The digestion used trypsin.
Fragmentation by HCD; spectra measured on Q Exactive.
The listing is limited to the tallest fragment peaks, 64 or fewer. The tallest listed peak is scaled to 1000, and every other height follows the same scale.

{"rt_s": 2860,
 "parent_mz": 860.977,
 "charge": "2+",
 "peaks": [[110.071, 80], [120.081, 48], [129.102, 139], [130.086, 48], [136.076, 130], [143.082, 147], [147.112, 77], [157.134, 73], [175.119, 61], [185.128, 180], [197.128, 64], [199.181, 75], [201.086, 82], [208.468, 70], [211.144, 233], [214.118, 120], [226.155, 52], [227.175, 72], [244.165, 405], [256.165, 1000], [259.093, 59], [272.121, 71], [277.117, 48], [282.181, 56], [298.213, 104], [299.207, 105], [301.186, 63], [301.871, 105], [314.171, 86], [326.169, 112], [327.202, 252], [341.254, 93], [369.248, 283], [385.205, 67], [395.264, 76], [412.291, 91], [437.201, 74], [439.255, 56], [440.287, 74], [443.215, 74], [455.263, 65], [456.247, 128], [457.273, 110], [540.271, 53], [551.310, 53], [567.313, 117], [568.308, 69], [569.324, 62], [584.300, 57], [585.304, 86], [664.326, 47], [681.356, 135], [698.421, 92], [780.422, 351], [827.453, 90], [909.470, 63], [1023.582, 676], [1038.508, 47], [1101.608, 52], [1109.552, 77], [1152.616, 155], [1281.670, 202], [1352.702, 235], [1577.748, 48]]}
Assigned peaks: 256.165 (b_3) | 1023.582 (y_9) | 244.165 (y_2) | 369.248 (b_4) | 1352.702 (y_12) | 1281.670 (y_11) | 185.128 (int AL) | 1152.616 (y_10) | 143.082 (b_2) | 129.102 (y_1-H2O) | 681.356 (int PVELQN) | 214.118 (int NV) | 567.313 (int PVELQ) | 326.169 (int EPV) | 457.273 (y_4) | 298.213 (int ALL) | 341.254 (a_4) | 698.421 (y_6) | 412.291 (a_5) | 827.453 (y_7) | 314.171 (int LAE) | 201.086 (int AE) | 147.112 (y_1) | 199.181 (int LL-CO) | 443.215 (int LAEE) | 440.287 (b_5) | 157.134 (int AL-CO) | 227.175 (int LL) | 568.308 (y_5-NH3) | 455.263 (y_8-NH3++) | 197.128 (int PV) | 569.324 (b_6) | 259.093 (int EE) | 439.255 (int PVEL) | 551.310 (b_6-H2O) | 226.155 (y_2-H2O) | 130.086 (y_1-NH3)
Candidate: AALLAEEPVELQNVPK
Probability correct: 0.80
Also possible: AALLAEEPVEIQNVPK [0.20]
Leucine and isoleucine cannot be told apart here.
Observed mass: 1719.939 Da